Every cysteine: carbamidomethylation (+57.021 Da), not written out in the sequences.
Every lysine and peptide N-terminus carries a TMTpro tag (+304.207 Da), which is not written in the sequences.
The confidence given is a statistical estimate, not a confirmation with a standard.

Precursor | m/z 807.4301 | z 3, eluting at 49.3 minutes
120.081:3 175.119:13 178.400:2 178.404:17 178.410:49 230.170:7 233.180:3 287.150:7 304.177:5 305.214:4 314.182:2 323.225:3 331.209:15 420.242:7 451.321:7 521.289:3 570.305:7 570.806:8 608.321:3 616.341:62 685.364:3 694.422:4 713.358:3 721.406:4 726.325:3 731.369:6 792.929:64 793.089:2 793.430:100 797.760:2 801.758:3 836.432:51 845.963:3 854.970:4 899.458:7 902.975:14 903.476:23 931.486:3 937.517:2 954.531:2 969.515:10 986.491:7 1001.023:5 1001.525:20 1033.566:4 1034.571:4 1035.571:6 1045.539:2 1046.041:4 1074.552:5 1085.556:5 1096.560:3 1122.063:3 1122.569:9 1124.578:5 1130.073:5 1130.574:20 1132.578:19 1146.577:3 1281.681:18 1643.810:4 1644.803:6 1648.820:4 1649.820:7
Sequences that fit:
- DTSLDFRPVVSPAN[+0.9840]GVEGVR 0.99
Molecular formula: C99[13C]7H171N27[15N]2O35 | Mass error: +0.7 ppm | Bonds covered: 14 of 19 | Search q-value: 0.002 | Protein's organism: Homo sapiens | Order not shown by the fragments: F6-R7, P8-V9, P12-A13, V16-E17, G18-V19
Peak annotations: y1 175.12, y3 331.21, y6 616.34, y7 731.37, y9 899.46, y10 986.49, y11 1085.56, y13 1281.68, y15(2+) 792.93, y19(2+) 1001.02, b1 420.24, b2 521.29, b3 608.32, b4 721.41, b5 836.43, b7(2+) 570.31, b14(2+) 902.98, b15(2+) 931.49, b17(2+) 1045.54, y3-NH3 314.18, y7-H2O 713.36, b7-NH3 1122.57, precursor-NH3(3+) 801.76, FR internal 304.18, imm F 120.08, cleaved tag 305.21, b7(2+) 13C 570.81, y15(2+) 13C 793.43, b14(2+) 13C 903.48, b17(2+) 13C 1046.04

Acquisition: The sample was prepared from Homo sapiens. HCT116 NP-40 lysates treated 30 min with 1 mM metabolite or water, heated 48-58 °C, soluble fraction pooled, SP3 trypsin/LysC digestion, TMTpro labelling, basic RP fractionation (12 fractions), nanoLC-MS/MS on Orbitrap Fusion Lumos, HCD MS2. Experimental condition: strain: HCT116; material: cell lysate; extract: soluble fraction after 48-58 °C heat gradient; multiplexed treatments: water control, O-acetyl-ADP-ribose, ADP-ribose, nicotinamide, NAD, AMP (1 mM each). Peptides were generated by digestion with trypsin. The instrument in this experiment was Orbitrap Fusion Lumos; ions were fragmented by HCD.